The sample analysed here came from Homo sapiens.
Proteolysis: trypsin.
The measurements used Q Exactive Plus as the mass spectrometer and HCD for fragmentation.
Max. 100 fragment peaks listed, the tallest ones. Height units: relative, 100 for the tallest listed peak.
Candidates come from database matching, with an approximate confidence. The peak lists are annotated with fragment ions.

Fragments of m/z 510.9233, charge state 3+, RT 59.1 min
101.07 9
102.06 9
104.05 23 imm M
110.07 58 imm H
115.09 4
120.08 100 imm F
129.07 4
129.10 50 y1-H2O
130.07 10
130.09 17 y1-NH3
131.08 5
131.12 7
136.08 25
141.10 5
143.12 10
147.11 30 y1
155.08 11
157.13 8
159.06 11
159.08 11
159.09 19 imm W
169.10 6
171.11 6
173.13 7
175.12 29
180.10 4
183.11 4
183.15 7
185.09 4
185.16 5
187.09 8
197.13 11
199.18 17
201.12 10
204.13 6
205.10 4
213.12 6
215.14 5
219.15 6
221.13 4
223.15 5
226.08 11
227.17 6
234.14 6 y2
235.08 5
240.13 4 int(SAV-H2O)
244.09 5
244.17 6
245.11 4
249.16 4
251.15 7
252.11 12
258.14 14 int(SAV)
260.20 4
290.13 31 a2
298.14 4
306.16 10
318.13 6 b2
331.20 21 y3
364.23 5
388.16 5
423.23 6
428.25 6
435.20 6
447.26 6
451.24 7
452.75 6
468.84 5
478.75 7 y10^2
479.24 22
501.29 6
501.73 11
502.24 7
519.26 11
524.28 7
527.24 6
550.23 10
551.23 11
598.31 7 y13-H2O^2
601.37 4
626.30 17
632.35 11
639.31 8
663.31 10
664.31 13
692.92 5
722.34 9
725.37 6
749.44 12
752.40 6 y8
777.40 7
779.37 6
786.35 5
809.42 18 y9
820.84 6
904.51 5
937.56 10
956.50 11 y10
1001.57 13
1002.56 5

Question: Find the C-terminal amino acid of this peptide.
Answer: Lysine, symbol K.

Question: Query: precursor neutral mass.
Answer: 1529.748 Da, calculated as (m/z − 1.00728) × 3.

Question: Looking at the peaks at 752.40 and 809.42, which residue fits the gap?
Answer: It works out to 57.02, which fits glycine (G) (residue mass 57.02).

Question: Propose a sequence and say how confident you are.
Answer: MWSAVFGGGAHVPSK, very high

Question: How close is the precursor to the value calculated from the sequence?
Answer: Calculated m/z 510.9222 implies an error of +2.1 ppm.

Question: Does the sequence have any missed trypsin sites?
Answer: No.